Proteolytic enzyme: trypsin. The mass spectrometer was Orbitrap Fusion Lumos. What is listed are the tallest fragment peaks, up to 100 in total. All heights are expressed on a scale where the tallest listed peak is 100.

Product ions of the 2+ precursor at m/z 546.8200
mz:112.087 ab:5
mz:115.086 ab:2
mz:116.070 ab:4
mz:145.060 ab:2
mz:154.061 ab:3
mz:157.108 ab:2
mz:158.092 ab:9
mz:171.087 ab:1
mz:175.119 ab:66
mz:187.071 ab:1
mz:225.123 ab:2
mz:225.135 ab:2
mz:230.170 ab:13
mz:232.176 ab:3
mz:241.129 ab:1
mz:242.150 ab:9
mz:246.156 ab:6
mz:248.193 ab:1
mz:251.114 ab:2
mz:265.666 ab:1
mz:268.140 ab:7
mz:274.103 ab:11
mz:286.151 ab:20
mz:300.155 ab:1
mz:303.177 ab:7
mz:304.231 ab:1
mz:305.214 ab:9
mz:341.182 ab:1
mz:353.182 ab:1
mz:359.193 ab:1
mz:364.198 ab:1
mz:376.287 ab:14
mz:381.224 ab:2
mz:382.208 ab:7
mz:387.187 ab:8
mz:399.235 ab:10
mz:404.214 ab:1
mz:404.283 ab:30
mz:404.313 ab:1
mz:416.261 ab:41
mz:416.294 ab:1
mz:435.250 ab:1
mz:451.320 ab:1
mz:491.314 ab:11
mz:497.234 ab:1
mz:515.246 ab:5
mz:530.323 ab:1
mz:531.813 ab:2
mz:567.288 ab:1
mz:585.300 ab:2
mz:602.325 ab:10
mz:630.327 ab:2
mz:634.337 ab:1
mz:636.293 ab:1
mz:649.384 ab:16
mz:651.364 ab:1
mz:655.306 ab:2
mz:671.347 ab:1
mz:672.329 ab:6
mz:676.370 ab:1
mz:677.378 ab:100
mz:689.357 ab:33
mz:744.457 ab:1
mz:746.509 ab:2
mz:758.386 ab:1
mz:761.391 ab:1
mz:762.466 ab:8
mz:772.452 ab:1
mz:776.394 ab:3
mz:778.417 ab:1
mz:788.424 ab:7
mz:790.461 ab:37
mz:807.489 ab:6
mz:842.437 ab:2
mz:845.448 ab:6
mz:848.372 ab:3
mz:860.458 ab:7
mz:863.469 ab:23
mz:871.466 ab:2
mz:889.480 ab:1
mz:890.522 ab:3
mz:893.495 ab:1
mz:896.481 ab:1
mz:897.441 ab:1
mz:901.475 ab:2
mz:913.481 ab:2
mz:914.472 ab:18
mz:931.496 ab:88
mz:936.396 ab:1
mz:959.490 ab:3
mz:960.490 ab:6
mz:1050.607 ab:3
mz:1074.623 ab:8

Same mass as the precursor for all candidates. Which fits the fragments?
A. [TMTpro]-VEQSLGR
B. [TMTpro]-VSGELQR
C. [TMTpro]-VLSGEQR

Answer B: [TMTpro]-VSGELQR. b and y ions matched: 3 for A, 9 for B and 5 for C.

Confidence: 0.90
Identified fragments: y1 +R (175.119) | y2 +Q (303.177) | y3 +L (416.261) | y5 +GE (602.325) | y6 +S (689.357) | b1 +[TMTpro]-V (404.283) | b2 +S (491.314) | b4 +GE (677.378) | b5 +L (790.461) | y1-H2O (157.108) | y1-NH3 (158.092) | y2-NH3 (286.151) | y3-NH3 (399.235) | y5-NH3 (585.300) | y6-H2O (671.347) | y6-NH3 (672.329) | b3-H2O (530.323) | b5-H2O (772.452) | a1 (376.287) | a4 (649.384) | a5 (762.466) | int(SG) (145.060) | int(GE) (187.071) | int(LQ) (242.150) | int(SGE) (274.103) | int(GEL) (300.155) | int(SGEL) (387.187) | immonium R-NH3 (112.087) | whole tag (305.214)